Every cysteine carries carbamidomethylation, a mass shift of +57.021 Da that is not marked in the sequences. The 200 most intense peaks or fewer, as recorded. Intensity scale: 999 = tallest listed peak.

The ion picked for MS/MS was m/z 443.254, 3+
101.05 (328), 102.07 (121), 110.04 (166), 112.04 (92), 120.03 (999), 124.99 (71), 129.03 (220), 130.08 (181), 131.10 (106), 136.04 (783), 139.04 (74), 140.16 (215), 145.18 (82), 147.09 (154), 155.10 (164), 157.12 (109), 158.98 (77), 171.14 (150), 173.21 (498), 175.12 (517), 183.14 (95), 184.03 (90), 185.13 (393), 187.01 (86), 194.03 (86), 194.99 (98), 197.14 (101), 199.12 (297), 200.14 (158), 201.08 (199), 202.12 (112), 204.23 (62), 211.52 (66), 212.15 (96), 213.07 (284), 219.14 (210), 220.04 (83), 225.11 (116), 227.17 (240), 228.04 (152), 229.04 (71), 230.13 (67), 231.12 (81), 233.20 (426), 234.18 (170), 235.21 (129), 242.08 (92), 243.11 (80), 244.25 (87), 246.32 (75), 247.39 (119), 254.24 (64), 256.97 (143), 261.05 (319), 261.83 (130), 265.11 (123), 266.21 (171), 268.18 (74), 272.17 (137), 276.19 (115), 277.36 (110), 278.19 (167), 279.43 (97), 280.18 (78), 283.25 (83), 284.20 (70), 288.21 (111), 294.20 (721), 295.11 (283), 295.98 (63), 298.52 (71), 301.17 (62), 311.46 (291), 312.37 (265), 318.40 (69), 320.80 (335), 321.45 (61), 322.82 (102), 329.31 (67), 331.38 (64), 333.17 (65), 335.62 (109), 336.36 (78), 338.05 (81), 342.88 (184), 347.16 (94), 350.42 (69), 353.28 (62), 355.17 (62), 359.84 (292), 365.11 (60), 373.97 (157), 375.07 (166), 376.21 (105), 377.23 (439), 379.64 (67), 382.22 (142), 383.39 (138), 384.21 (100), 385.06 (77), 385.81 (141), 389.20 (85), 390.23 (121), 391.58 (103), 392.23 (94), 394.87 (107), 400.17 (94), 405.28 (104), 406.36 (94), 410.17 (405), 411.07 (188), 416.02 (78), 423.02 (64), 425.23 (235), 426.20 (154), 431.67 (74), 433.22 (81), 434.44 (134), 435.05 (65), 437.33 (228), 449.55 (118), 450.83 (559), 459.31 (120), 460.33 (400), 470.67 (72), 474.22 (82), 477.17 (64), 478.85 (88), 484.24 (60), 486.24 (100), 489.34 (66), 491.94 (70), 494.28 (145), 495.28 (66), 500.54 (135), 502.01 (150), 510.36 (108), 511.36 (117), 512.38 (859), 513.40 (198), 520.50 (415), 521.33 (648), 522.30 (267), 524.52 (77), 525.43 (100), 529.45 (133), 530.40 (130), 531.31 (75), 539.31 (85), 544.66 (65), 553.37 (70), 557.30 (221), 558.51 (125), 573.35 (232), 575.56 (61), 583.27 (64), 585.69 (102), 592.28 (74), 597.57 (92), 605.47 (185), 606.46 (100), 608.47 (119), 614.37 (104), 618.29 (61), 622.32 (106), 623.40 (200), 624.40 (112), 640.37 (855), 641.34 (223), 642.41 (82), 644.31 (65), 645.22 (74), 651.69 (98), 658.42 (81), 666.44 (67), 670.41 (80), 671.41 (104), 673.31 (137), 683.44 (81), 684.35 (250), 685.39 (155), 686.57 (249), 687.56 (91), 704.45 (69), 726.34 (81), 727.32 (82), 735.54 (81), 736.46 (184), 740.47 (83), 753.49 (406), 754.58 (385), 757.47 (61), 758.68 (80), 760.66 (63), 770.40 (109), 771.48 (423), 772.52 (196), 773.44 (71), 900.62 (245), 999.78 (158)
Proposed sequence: QTVVFLQSHIR
Posterior probability: 99%
Next best: none
Matched intensity: 21% | Protein match: Myosin F (TGME49_278870, A0A125YRU2) | Species: Toxoplasma gondii
Marked peaks: {"101.05": "a1", "110.04": "immonium H", "120.03": "immonium F", "175.12": "y1", "288.21": "y2 or b5²⁺", "320.80": "y5²⁺", "329.31": "b3", "377.23": "y6²⁺", "425.23": "y3", "450.83": "y7²⁺", "500.54": "y8²⁺", "512.38": "y4", "513.40": "y4+i", "640.37": "y5", "641.34": "y5+i", "753.49": "y6", "900.62": "y7"}

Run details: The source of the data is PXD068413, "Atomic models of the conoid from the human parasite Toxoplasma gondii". Organism(s): Toxoplasma gondii. Digested with trypsin. The instrument in this experiment was Orbitrap Eclipse. Expect fragment mass errors of up to 0.5 m/z.